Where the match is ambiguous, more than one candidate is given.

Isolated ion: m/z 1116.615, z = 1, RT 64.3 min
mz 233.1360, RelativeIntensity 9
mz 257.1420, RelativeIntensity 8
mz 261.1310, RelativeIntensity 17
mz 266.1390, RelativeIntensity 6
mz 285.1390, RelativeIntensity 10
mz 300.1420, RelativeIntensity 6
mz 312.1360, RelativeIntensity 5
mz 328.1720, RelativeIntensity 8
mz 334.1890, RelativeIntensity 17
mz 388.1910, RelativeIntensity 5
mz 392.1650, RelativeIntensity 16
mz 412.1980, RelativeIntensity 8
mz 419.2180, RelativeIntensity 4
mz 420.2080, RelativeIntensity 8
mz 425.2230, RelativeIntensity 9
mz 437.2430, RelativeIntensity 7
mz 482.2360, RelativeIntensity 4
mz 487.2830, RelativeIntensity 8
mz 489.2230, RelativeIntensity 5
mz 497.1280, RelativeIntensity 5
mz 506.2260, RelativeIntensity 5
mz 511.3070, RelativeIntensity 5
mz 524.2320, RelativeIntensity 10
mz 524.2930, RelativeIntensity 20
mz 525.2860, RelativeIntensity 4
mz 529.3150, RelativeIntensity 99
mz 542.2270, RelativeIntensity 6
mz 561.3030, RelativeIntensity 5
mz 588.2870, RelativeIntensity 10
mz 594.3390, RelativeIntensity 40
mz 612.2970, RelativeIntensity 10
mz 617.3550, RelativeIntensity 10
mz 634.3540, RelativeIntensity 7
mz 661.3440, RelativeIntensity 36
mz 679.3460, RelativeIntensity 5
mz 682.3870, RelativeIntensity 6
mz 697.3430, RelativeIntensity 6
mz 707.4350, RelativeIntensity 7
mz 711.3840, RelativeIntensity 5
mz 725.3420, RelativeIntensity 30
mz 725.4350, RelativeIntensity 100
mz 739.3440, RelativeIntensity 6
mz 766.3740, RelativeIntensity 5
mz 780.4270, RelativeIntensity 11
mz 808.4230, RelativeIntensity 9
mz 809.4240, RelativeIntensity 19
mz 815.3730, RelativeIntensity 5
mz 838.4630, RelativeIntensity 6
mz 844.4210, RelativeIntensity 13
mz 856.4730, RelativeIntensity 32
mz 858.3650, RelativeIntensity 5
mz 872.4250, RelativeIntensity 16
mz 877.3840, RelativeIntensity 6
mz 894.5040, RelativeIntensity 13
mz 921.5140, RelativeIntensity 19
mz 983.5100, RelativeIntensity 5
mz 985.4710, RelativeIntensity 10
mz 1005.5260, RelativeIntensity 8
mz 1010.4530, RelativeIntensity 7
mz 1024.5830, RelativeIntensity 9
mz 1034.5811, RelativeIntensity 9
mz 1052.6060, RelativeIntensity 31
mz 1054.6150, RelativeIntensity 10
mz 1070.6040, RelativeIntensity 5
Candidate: M[Oxidation]LMPVHFLL (98%)
Elemental formula: C53H85N11O11S2
Calculated monoisotopic mass: 1115.5871 Da
Source protein: Urocortin-3 (UCN3, Q969E3)
Position in protein: 1-9
Observed mass: 1115.608 Da
Labelled peaks: y4 at 529.3150; y6 at 725.4350; y7 at 856.4730; b2 at 261.1310; b3 at 392.1650; b4 at 489.2230; b5 at 588.2870; b6 at 725.3420; b7 at 872.4250; b8 at 985.4710; y4-18 at 511.3070; b3-64 at 328.1720; b4-64 at 425.2230; b5-64 at 524.2930; b6-64 at 661.3440; b7-64 at 808.4230; a2 at 233.1360; a6 at 697.3430; a7 at 844.4210; prec-64 at 1052.6060; internal HF-28 at 257.1420; internal HF at 285.1390; internal PVH at 334.1890; internal PVHFL at 594.3390

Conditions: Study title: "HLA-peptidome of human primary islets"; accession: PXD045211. The specimen is from Homo sapiens. Conditions of this sample: material: pancreatic islets; clinical group: non-diabetic donor; treatment: none (untreated); extract: HLA class I-bound peptides (W6/32 immunoprecipitation). The peptides under study were measured in the absence of a protease digestion step. The mass spectrometer used for acquisition was timsTOF SCP.